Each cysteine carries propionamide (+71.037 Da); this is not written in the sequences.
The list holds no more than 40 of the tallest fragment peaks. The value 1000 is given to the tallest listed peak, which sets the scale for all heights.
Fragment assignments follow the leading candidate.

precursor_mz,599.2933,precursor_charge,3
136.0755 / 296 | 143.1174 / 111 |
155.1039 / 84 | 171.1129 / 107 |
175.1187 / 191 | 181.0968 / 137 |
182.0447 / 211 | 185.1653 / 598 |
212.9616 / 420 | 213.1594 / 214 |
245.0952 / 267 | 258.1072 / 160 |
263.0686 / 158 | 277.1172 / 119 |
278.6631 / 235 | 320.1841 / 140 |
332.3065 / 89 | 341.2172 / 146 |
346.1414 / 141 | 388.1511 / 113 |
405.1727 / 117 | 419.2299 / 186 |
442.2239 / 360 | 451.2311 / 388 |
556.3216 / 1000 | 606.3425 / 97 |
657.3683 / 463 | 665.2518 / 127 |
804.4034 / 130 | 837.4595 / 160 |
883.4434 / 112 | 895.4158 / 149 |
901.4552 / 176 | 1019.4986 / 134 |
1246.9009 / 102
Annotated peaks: y1 +R = 175.12, y5 = 556.32, y5^2 = 278.66, y6 +T = 657.37, y7 +M[+15.9949] = 804.40, y8 +P = 901.46, y8^2 = 451.23, b2 +IV = 213.16, b3 +Q = 341.22, b7 = 895.42, y6-18^2 = 320.18, y8-64 = 837.46, y8-18 = 883.44, y8-64^2 = 419.23, y8-18^2 = 442.22, a2 = 185.17, internal PM[+15.9949] = 245.10, internal QE = 258.11, internal EF = 277.12, internal PM[+15.9949]T = 346.14, Imm-Y = 136.08
First choice: IVQEFYDPM[+15.9949]TPVNAR
Match confidence: 0.99
Chemical formula: C80H122N20O25S
Bonds covered: 7 of 14
Taxon: Bos taurus
Order taken from the database: I1-V2, E4-D7, P11-A14

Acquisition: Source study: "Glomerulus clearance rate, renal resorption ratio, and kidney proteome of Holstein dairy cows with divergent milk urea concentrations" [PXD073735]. This sample is of Bos taurus origin. Recorded for this sample: strain: German Holstein; material: kidney cortex and medulla; medium: total mixed ration, 15% crude protein. Cleaved with trypsin. Mass spectrometer: Q Exactive HF.